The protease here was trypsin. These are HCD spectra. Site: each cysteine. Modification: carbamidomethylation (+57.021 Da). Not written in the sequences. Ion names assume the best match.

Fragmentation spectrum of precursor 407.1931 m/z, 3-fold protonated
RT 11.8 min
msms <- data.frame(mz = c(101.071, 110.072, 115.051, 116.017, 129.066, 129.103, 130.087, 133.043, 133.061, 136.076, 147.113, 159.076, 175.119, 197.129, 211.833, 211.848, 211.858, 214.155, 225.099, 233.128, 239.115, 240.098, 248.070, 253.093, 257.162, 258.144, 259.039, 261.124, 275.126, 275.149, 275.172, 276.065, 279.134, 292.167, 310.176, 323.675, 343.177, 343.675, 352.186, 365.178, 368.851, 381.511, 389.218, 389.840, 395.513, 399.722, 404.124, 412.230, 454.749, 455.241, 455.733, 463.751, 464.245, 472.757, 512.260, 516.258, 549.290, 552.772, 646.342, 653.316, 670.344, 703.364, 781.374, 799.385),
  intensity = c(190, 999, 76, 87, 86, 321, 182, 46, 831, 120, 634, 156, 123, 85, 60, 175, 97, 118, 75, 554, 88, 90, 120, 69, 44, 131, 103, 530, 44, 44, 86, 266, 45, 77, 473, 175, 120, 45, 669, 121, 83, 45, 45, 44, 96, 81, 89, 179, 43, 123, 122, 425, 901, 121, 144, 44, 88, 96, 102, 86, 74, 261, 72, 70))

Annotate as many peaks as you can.
Imm-H (110.072) | y8-NH3++ (464.245) | y6++ (352.186) | y1+ (147.113) | y1-H2O+ (129.103) | b2+ (276.065) | y6+ (703.364) | Imm-Q (101.071) | y1-NH3+ (130.087) | y3+ (412.230) | y5++ (323.675) | y2-NH3+ (258.144) | y8++ (472.757) | a2+ (248.070) | y5+ (646.342) | y9++ (552.772) | b3+ (404.124) | y4+ (549.290) | y2+ (275.172) | y9+++ (368.851) | Imm-C(cam) (133.043) | y6-NH3++ (343.675) | int. HH (275.126) | y4++ (275.149) | y2-H2O+ (257.162)

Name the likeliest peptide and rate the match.
DCQLGPHHQK [0.99]